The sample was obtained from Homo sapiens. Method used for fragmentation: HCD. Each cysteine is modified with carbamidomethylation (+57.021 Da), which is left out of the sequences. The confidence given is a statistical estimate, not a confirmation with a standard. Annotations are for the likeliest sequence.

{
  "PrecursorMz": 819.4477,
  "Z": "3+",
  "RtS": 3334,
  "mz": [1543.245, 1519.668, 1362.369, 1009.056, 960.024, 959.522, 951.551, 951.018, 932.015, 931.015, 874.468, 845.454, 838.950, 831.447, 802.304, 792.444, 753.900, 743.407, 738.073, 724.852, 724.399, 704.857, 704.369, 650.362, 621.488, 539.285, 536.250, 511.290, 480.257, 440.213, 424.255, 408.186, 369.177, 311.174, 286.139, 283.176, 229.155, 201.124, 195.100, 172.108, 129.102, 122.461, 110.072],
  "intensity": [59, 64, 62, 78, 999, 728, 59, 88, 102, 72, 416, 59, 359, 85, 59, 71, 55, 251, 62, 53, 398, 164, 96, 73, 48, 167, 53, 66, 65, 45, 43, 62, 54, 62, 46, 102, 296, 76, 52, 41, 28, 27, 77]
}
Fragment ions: y2 +PL (229.155) | y5 +GGH (480.257) | y7 +GL (650.362) | y9 +AA (792.444) | y16^2 (704.369) | y17^2 +V (753.900) | y19^2 +GL (838.950) | y20^2 +A (874.468) | y21^2 +L (931.015) | y22^2 +G (959.522) | y23^2 +V (1009.056) | y25^3 +PG (724.399) | y26^3 +G (743.407) | b3 +DLG (286.139) | b5 +PG (440.213) | b6 +V (539.285) | a2 (201.124) | a6 (511.290) | internal GPGV (311.174) | internal PGVGL (424.255) | imm(H) (110.072) | y22^2 13C (960.024)
Sequence: DLGPGVGLAGLVGGGGHHLAAGLGGHPL
Chance of being right: 90%
Molecular formula: C109H174N34O31
Calculated monoisotopic mass: 2455.3084 Da
Mass error: +5.2 ppm
Taxon: Homo sapiens